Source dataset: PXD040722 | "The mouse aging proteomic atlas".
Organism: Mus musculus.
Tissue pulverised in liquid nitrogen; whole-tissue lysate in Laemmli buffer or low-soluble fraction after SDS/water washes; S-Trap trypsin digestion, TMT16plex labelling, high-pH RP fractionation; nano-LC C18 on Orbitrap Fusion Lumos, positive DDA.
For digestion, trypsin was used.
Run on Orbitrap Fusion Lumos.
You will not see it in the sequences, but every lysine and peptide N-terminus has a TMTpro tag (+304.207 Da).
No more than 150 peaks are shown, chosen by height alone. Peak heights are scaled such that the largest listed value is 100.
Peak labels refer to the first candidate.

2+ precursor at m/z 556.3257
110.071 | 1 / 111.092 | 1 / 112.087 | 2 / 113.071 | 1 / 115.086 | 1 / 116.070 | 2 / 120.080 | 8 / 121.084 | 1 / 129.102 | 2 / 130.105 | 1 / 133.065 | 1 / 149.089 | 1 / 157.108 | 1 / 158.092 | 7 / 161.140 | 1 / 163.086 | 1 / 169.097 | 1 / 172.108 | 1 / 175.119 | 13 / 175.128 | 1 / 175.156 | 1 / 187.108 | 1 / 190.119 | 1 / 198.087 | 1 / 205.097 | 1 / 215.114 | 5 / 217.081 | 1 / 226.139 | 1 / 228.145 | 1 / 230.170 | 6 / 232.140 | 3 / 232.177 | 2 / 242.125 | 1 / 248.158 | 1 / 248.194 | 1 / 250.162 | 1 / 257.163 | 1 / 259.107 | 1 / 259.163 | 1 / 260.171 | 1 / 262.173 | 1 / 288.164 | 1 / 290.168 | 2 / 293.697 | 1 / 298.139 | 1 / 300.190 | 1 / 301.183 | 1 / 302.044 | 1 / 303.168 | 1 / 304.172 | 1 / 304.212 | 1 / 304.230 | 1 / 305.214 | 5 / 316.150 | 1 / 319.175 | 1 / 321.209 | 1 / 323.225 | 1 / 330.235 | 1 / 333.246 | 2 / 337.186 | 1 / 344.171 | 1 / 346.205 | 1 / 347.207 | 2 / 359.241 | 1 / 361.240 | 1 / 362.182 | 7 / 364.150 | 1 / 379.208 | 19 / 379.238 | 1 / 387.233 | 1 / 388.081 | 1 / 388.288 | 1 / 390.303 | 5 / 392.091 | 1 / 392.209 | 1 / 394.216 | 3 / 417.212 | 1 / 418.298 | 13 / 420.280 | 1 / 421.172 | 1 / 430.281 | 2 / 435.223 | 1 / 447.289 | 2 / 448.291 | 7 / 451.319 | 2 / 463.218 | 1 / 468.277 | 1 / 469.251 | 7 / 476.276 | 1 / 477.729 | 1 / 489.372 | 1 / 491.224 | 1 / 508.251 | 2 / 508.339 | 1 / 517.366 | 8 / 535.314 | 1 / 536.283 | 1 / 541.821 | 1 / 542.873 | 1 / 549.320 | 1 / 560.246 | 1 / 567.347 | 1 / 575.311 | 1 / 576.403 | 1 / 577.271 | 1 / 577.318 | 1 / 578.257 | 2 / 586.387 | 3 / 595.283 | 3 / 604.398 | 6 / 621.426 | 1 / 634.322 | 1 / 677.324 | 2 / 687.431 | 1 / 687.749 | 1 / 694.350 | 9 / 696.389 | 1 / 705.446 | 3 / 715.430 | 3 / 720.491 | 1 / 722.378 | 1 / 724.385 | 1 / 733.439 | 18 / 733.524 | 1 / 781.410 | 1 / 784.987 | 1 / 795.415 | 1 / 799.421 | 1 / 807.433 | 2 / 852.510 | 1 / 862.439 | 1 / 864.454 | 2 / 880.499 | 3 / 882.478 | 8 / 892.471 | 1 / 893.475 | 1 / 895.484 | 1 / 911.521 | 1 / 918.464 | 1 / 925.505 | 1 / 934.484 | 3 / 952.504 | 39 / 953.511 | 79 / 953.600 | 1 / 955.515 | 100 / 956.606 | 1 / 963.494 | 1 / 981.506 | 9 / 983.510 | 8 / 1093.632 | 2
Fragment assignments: 175.119 [y1 +R], 379.208 [y3 +GF], 508.251 [y4 +E], 595.283 [y5 +S], 694.350 [y6 +V], 418.298 [b1 +L], 517.366 [b2 +V], 604.398 [b3 +S], 733.439 [b4 +E], 157.108 [y1-H2O], 158.092 [y1-NH3], 362.182 [y3-NH3], 491.224 [y4-NH3], 577.271 [y5-H2O], 578.257 [y5-NH3], 677.324 [y6-NH3], 586.387 [b3-H2O], 715.430 [b4-H2O], 390.303 [a1], 489.372 [a2], 576.403 [a3], 705.446 [a4], 298.139 [internal VSE-H2O], 316.150 [internal VSE], 421.172 [internal SEGF], 112.087 [Imm-R-NH3], 120.080 [Imm-F], 305.214 [cleaved tag], 121.084 [Imm-F M+1]
Putative IDs:
1. LVSEGFR (prob. 0.60)
2. LSVEGFR (prob. 0.10)